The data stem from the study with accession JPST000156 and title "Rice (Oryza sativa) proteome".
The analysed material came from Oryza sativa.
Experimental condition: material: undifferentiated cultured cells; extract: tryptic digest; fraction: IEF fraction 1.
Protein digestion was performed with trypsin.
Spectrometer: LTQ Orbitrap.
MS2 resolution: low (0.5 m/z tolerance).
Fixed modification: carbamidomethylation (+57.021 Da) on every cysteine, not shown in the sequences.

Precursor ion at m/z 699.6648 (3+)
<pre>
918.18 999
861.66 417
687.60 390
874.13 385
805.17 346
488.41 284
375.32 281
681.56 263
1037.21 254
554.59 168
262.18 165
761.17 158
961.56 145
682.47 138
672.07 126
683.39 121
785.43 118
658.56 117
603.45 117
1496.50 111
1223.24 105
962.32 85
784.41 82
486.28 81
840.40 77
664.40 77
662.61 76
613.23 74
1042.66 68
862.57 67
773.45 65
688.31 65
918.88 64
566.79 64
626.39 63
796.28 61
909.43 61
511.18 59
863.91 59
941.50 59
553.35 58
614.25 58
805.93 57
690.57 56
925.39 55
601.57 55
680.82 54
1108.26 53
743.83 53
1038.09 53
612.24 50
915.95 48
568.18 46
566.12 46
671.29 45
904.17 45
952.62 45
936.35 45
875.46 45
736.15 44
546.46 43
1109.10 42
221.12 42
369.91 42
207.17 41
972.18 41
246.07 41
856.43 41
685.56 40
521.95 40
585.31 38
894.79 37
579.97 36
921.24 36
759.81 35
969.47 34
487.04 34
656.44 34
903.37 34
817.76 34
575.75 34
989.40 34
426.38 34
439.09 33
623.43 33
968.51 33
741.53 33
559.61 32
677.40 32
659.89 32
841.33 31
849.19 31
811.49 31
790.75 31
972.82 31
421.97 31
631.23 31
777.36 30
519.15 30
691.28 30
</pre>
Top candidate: ICDGEWLYADTDGILISR
Estimated confidence: 0.99
Alternatives: none found
PTMs: only the fixed ones
Formula: C92H141N23O31S
Calculated mass: 2095.9885 Da
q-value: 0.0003
Precursor neutral mass: 2095.973 Da
Residues whose order the peaks leave open: I1-W6, L7-Y8, D10-T11, S17-R18
What each peak is: a2 at 246.07; y2 at 262.18; y3 at 375.32; y9-H2O++ at 486.28; y4 at 488.41; b9++ at 554.59; y11-H2O++ or b10-H2O++ at 603.45; y6 at 658.56; b6 at 761.17; y7 at 773.45; b14++ at 805.17; b15++ at 861.66; b7 or y8 at 874.13; b16++ at 918.18; y9 at 989.40; b8 at 1037.21; b8 isotope at 1038.09; b9 at 1108.26; b9 isotope at 1109.10; b10 or y11 at 1223.24; b13 at 1496.50